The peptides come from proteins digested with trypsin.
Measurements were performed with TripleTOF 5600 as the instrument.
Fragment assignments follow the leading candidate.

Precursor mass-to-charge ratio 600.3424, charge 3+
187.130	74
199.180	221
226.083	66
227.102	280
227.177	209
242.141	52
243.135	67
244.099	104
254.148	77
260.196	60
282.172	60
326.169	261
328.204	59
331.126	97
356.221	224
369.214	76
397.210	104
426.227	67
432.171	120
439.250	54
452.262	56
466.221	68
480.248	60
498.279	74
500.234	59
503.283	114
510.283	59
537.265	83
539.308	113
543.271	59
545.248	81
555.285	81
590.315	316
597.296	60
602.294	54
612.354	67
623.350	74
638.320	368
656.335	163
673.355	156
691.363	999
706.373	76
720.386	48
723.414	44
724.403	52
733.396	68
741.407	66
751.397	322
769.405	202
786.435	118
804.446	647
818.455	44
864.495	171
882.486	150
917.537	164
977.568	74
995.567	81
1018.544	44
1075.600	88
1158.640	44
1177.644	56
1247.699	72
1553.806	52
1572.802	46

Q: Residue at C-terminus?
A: K (lysine).

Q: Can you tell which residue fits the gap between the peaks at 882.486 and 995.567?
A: A gap of 113.081 fits leucine or isoleucine (L/I), residue mass 113.084.

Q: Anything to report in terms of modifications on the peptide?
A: No modification to report.

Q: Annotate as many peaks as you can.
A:
y2 +IK 260.196
y4 +NE 503.283
y5 +S 590.315
y6 +T 691.363
y7 +I 804.446
y8 +L 917.537
y10 +GT 1075.600
y12 +AT 1247.699
b2 +LL 227.177
b9 882.486
b10 +L 995.567
y4-H2O++ 243.135
y6-H2O 673.355
y7-H2O 786.435
y11-H2O 1158.640
b9-H2O 864.495
b10-H2O 977.568
a2 199.180
internal PE 227.102
internal PEV 326.169
internal SNE 331.126
internal PEVA 397.210
internal TSNE 432.171

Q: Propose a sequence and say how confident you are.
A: LLPEVATGTLITSNEIK
P(correct): 99%
Could also be: nothing close

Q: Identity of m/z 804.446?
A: Peak m/z 804.446 -> y7: the last 7 residues (ITSNEIK), charge 1+.

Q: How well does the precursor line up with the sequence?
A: m/z (calc) = 600.3435; error = -1.9 ppm.

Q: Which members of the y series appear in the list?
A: y2, y4, y5, y6, y7, y8, y10 and y12.